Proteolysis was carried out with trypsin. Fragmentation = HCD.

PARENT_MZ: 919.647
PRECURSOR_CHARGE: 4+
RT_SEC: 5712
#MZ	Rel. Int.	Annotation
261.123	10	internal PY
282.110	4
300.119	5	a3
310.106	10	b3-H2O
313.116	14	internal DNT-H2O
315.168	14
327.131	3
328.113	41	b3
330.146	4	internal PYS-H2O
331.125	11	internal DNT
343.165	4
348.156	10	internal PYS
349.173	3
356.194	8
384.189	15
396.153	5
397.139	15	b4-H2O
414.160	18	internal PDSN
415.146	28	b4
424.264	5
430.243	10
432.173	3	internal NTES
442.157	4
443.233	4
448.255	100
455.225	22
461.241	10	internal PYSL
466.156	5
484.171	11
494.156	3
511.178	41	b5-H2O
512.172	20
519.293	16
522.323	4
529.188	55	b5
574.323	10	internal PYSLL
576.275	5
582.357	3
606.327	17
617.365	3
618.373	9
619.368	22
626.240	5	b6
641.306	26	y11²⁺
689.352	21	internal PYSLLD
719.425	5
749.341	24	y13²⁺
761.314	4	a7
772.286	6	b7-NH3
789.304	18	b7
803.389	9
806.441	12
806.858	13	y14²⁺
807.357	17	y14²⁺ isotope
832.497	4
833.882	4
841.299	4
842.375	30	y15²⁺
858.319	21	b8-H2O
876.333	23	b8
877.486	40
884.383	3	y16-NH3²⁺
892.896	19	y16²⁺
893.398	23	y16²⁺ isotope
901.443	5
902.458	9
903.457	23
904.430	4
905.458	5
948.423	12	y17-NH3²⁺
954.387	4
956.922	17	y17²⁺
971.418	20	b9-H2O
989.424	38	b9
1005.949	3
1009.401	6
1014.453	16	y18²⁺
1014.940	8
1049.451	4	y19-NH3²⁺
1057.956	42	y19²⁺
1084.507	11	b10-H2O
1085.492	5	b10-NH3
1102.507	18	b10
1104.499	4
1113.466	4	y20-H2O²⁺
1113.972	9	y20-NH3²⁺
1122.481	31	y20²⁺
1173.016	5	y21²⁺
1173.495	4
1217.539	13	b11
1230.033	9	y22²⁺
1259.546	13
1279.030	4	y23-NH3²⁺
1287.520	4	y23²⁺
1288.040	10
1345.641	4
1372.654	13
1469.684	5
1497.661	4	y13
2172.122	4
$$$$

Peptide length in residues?
33 amino acid residues.

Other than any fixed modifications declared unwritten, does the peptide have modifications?
No, none to report.

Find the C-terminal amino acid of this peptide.
Arginine (R).

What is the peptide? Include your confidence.
DPDSNPYSLLDNTESDQTADTDASESHHSTNRR (90%); or PDDSNPYSLLDNTESDQTADTDASESHHSTNRR (10%)
Two adjacent residues could be the other way round.

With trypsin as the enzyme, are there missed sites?
1, C-terminal to R32.

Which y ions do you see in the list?
y11, y13, y14, y15, y16, y17, y18, y19, y20, y21, y22 and y23.

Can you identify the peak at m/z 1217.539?
m/z 1217.539 is labelled b11, which refers to the first 11 residues (DPDSNPYSLLD), charge 1+.

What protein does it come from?
RNA-binding protein FXR1 (FXR1, P51114), residues 471 to 503.